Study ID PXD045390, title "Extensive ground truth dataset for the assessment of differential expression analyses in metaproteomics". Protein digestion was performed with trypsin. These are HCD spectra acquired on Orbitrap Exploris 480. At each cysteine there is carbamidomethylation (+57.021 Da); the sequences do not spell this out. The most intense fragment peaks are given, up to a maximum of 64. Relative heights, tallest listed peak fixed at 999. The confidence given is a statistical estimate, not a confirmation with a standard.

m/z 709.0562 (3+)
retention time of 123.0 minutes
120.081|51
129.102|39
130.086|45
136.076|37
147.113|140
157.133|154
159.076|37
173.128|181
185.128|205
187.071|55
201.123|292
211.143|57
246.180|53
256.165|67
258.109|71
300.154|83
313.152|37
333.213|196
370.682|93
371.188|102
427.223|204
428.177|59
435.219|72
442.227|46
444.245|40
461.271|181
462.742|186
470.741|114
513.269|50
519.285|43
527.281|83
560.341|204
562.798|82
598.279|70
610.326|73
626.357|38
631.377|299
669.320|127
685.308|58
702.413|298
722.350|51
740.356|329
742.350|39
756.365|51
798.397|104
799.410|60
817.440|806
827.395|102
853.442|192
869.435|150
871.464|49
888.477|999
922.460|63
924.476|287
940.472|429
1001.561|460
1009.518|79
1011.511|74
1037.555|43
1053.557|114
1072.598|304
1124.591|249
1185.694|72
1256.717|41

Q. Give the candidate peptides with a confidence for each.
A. ISPSGADGLAALALADAAVQSVK - very high, 99%

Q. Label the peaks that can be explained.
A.
- y1, 147.113
- y2, 246.180
- y3, 333.213
- y4, 461.271
- y5, 560.341
- y6, 631.377
- y7, 702.413
- y8, 817.440
- y9, 888.477
- y10, 1001.561
- y11, 1072.598
- y13, 1256.717
- b2, 201.123
- b5, 442.227
- b6, 513.269
- b8, 685.308
- b9, 798.397
- b10, 869.435
- b11, 940.472
- b12, 1053.557
- b13, 1124.591
- y1-H2O, 129.102
- y1-NH3, 130.086
- y4-NH3, 444.245
- b11-H2O, 922.460
- a2, 173.128
- internal LA-CO, 157.133
- internal AD-CO, 159.076
- internal LA, 185.128
- internal AD, 187.071
- internal LAA, 256.165
- internal ADA, 258.109
- internal LAD, 300.154
- internal PSGA, 313.152
- internal PSGAD, 428.177

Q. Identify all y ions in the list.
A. y1, y2, y3, y4, y5, y6, y7, y8, y9, y10, y11 and y13.